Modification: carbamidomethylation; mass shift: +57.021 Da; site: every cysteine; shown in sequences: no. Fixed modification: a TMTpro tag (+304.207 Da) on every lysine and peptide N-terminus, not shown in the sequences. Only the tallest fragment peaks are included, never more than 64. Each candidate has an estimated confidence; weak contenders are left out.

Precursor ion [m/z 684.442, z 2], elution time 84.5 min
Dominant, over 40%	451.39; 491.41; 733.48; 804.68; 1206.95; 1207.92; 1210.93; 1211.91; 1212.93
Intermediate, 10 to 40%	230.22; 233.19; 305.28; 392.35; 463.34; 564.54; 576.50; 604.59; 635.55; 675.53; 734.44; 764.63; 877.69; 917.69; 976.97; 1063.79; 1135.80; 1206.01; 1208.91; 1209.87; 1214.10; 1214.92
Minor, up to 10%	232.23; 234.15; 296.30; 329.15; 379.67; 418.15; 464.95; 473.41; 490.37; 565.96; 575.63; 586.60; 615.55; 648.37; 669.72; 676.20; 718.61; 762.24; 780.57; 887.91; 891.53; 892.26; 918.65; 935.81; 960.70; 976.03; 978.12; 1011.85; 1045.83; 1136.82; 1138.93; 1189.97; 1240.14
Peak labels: 804.68 -> b5 | 451.39 -> y1 | 491.41 -> b2 | 733.48 -> b4 | 635.55 -> y3 | 917.69 -> b6 | 392.35 -> b1 | 764.63 -> y4 | 604.59 -> b3 | 564.54 -> y2 | 877.69 -> y5 | 463.34 -> a2 | 734.44 -> b4 M+1 | 675.53 -> precursor-H2O(2+) | 576.50 -> a3 | 473.41 -> b2-H2O | 918.65 -> b6 M+1 | 586.60 -> b3-H2O
Likeliest peptide: SVIEALK
Match probability: 0.99
PTMs: only the fixed ones
Calculated monoisotopic mass: 1366.8681 Da
Share of listed intensity explained: 38%
Cleavages seen: 6 of 6
Taxon: Homo sapiens
Precursor neutral mass: 1366.869 Da
Residues the ladder does not order: none

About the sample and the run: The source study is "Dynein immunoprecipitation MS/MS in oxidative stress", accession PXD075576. The specimen is from Homo sapiens. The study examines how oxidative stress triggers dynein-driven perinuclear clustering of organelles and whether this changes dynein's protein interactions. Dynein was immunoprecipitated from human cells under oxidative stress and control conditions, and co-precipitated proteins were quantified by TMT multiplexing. The digest was prepared with trypsin. Note that the data were acquired on Orbitrap Eclipse with HCD fragmentation. Fragment masses are of low resolution, good to about 0.5 m/z.